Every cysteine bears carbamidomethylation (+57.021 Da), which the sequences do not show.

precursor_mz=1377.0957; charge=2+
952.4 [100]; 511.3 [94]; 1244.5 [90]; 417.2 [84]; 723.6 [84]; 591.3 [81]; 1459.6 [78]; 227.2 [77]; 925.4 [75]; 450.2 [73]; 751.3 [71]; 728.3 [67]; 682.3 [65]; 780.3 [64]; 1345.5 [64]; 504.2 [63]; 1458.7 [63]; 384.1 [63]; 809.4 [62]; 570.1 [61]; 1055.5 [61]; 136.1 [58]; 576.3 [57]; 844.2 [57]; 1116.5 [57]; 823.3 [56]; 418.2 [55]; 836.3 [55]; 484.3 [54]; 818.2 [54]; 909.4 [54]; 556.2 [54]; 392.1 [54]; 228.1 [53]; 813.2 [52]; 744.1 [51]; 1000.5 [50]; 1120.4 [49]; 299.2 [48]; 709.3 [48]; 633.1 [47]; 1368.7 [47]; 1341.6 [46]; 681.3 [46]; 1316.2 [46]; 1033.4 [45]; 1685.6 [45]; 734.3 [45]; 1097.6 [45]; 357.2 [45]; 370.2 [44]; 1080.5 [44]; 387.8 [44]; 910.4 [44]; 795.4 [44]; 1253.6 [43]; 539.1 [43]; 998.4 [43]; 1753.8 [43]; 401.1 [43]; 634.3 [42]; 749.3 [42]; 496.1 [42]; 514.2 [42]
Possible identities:
1) FEM(ox)DDEDGLNLITEYETMSSIER [probable]
Modified residues: oxidation on M3 | Precursor mass error: +1.3 ppm | Cleavages seen: 9 of 22 | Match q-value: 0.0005 | From protein: Chromophore lyase CpcS/CpeS 2 (cpcS2, Q10XT3) | Position in protein: 118-140 | Precursor neutral mass: 2752.177 Da | Order not shown by the fragments: F1-D4, D5-L11, E14-Y15, T17-M18, I21-R23
Interpreted peaks: 952.4 is y8; 1244.5 is y10; 417.2 is y3; 591.3 is y5; 1345.5 is y11; 504.2 is y4; 1458.7 is y12; 136.1 is immonium Y; 823.3 is y7; 539.1 is b4

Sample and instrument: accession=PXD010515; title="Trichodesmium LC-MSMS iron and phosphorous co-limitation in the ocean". Sample organism: Trichodesmium erythraeum IMS101. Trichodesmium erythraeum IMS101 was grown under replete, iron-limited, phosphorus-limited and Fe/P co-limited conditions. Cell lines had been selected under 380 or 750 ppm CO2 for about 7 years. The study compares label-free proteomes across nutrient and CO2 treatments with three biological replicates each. Recorded for this sample: strain: IMS101. Digestion was done with trypsin. The instrument in this experiment was Orbitrap Fusion. MS2 resolution: low (0.5 m/z tolerance).